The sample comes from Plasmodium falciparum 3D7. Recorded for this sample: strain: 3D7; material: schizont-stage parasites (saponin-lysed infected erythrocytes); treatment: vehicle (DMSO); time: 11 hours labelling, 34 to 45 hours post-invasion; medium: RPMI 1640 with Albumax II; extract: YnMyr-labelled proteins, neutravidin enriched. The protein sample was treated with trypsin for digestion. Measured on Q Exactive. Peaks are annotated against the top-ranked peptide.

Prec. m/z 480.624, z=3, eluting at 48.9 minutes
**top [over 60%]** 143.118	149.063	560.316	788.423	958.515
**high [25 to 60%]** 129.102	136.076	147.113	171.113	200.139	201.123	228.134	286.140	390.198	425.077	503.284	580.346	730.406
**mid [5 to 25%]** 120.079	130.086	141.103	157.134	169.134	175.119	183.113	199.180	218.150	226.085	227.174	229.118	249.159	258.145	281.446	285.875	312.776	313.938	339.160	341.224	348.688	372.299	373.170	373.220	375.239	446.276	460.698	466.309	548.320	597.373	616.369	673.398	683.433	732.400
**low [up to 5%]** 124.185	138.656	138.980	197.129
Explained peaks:
y1 +K	147.113
y3 +NE	390.198
y4 +L	503.284
y5 +I	616.369
y6 +N	730.406
b5	597.373
y1-H2O	129.102
y1-NH3	130.086
y2-H2O	258.145
y3-NH3	373.170
b3-H2O(2+)	169.134
b4-NH3	466.309
b5-NH3	580.346
Match: KLLQNINILNEK (secure)
Mods: none; Formula: C64H114N18O19; Calculated mass: 1438.8508 Da; Bonds covered: 6 of 11; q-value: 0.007; Protein: Parasite-infected erythrocyte surface protein (PF3D7_0103900, Q8I2A1); Position in protein: 444-455; Observed mass: 1438.850 Da